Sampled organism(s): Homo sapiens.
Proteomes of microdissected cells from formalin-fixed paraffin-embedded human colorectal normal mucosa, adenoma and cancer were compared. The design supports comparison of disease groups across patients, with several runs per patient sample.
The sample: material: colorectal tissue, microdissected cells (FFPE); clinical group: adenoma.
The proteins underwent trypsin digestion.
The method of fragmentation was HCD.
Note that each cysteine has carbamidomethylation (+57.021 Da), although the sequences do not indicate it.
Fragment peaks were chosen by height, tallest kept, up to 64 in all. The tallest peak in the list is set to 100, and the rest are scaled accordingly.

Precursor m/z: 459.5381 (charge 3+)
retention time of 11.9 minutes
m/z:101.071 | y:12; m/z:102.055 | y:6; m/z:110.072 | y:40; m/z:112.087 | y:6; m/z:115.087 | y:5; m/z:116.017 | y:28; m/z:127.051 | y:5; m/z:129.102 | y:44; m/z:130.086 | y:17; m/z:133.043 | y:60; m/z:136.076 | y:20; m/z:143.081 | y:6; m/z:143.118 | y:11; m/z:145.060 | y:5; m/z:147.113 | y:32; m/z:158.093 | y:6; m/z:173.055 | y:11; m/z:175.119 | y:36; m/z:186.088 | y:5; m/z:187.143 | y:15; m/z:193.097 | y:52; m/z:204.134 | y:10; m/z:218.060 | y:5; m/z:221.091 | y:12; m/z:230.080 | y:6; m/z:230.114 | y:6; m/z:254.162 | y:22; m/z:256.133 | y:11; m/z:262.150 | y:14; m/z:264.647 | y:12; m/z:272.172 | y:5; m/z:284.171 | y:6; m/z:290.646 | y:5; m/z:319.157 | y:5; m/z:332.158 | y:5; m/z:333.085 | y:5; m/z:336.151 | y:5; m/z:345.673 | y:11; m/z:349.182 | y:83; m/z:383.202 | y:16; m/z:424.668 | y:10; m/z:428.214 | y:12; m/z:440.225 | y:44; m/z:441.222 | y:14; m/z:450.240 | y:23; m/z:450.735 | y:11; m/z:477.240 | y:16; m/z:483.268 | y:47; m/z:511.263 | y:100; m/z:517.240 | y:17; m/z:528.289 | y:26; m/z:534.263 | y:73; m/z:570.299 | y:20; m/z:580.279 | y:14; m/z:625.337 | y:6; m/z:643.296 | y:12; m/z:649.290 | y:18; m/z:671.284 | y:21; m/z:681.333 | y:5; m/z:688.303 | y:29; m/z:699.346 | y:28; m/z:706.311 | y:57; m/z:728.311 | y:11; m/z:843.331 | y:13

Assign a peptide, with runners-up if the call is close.
RPEGACGDGQSSR (99%)

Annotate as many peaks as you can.
175.12 is y(1)+ | 262.15 is y(2)+ | 349.18 is y(3)+ | 477.24 is y(4)+ | 534.26 is y(5)+ | 649.29 is y(6)+ | 706.31 is y(7)+ | 254.16 is b(2)+ | 383.20 is b(3)+ | 440.23 is b(4)+ | 511.26 is b(5)+ | 256.13 is b(5)++ | 671.28 is b(6)+ | 336.15 is b(6)++ | 728.31 is b(7)+ | 843.33 is b(8)+ | 158.09 is y(1)-NH3+ | 332.16 is y(3)-NH3+ | 517.24 is y(5)-NH3+ | 688.30 is y(7)-H2O+ | 424.67 is y(8)-H2O++ | 483.27 is a(5)+ | 643.30 is a(6)+ | 145.06 is int GD-CO | 173.06 is int GD | 186.09 is int GQ | 218.06 is int CG | 333.09 is int CGD | 101.07 is immonium Q | 102.06 is immonium E | 112.09 is immonium R-NH3 | 133.04 is immonium C(cam)

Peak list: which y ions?
y1, y2, y3, y4, y5, y6 and y7.

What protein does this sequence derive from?
Transforming acidic coiled-coil-containing protein 2 (TACC2, O95359), residues 948 to 960.

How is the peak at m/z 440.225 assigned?
That peak, m/z 440.225, is b(4)+: the first 4 residues (RPEG), charge 1+.

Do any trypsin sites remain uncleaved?
Count: 0.